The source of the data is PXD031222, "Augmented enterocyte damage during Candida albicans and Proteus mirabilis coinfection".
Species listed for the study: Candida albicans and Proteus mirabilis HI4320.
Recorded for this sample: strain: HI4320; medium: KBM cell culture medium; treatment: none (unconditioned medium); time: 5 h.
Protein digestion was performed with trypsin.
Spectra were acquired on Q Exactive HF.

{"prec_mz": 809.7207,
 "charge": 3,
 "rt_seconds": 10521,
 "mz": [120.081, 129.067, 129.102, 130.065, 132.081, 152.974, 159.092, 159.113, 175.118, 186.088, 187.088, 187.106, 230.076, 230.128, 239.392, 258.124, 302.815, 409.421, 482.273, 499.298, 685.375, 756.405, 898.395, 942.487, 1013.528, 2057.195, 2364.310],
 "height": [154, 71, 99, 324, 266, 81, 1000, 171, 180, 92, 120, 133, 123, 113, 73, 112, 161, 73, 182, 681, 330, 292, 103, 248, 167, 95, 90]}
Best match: DNSDPSGLGNTLGWAWAWPLNR
Certainty: fairly confident, 90%
Molecular formula: C109H155N31O33; Calculated monoisotopic mass: 2426.1404 Da; Precursor error: -0.0 ppm; Matched intensity: 62%; Protein match: Formate dehydrogenase-O, major subunit (fdoG, B4F0S4); Position in protein: 753-774; Species: Proteus mirabilis; Precursor neutral mass: 2426.140 Da
Annotation: 175.118 -> y1+, 499.298 -> y4+, 685.375 -> y5+, 756.405 -> y6+, 942.487 -> y7+, 1013.528 -> y8+, 230.076 -> b2+, 482.273 -> y4-NH3+, 230.128 -> int. WA-CO, 258.124 -> int. WA, 159.092 -> imm(W)